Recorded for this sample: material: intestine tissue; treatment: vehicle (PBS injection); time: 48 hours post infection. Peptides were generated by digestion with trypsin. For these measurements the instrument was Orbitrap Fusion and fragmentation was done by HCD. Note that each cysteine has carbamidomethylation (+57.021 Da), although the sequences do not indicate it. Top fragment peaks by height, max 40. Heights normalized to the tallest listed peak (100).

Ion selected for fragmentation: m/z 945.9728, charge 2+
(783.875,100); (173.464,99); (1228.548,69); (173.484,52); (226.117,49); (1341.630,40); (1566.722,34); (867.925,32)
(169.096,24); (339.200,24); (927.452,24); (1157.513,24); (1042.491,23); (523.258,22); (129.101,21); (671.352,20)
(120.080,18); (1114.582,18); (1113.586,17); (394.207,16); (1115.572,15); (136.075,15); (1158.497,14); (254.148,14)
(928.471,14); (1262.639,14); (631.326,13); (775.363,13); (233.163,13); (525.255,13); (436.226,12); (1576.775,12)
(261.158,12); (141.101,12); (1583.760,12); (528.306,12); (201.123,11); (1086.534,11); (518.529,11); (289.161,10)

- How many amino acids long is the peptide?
  Its length is 19 residues.

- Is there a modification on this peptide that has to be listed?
  No modifications to list.

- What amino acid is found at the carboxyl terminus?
  It is arginine (R).

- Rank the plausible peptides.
  GVPAPQIADDGSFLSFGGR
Chance of being right: 99%

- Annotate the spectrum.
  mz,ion
120.080,Imm-F
129.101,a2+
141.101,internal-PA-CO
169.096,internal-PA
201.123,internal-LS
226.117,internal-PQ
233.163,internal-FL-CO
254.148,b3+
261.158,internal-FL
289.161,y3+
339.200,internal-PQI
394.207,internal-PAPQ
436.226,y4+
523.258,y5+
775.363,y15-NH3++
783.875,y15++
867.925,y17++
927.452,y9+
1042.491,y10+
1157.513,y11+
1228.548,y12+
1341.630,y13+

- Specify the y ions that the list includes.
  y3, y4, y5, y9, y10, y11, y12, y13, y15 and y17.

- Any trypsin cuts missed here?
  There are none.